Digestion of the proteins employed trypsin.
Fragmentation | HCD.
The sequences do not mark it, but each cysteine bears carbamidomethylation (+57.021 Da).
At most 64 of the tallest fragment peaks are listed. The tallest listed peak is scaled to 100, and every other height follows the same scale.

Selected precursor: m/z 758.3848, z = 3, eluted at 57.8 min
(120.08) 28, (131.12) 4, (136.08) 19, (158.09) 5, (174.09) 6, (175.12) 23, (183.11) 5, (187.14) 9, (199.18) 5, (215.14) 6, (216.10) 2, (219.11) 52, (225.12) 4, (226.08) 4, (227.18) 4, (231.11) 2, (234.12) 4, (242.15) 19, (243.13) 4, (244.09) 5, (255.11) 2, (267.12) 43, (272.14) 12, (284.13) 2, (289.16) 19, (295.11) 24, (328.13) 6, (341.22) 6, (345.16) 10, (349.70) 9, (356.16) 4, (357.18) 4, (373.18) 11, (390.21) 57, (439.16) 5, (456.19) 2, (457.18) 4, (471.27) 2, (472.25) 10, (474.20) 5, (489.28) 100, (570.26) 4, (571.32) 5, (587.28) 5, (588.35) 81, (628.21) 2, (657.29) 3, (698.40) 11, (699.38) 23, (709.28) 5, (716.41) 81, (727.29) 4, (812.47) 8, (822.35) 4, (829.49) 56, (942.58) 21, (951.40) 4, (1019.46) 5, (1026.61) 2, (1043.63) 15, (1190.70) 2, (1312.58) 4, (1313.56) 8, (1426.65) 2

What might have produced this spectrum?
YMMN[Deamidated]SVLENFTILQVVTNR (prob. 0.99)

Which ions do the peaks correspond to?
{"imm F": 120.08, "imm Y": 136.08, "y1-NH3": 158.09, "y1": 175.12, "internal-TI-CO": 187.14, "internal-IL-CO": 199.18, "internal-TI": 215.14, "internal-TN": 216.10, "internal-LE-H2O": 225.12, "internal-EN-H2O": 226.08, "internal-IL": 227.18, "internal-LQ": 242.15, "internal-LE": 243.13, "internal-EN": 244.09, "a2": 267.12, "y2-NH3": 272.14, "y2": 289.16, "b2": 295.11, "internal-LQV": 341.22, "y6-H2O++": 349.70, "internal-LEN": 357.18, "y3-NH3": 373.18, "y3": 390.21, "y4-H2O": 471.27, "y4-NH3": 472.25, "y4": 489.28, "y5-NH3": 571.32, "y5": 588.35, "b5": 628.21, "y6-H2O": 698.40, "y6-NH3": 699.38, "y6": 716.41, "b6": 727.29, "y7-NH3": 812.47, "b7-H2O": 822.35, "y7": 829.49, "y8": 942.58, "b8-H2O": 951.40, "y9-NH3": 1026.61, "y9": 1043.63, "y10": 1190.70, "b11-H2O": 1313.56, "b12-H2O": 1426.65}

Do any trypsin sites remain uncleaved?
Zero.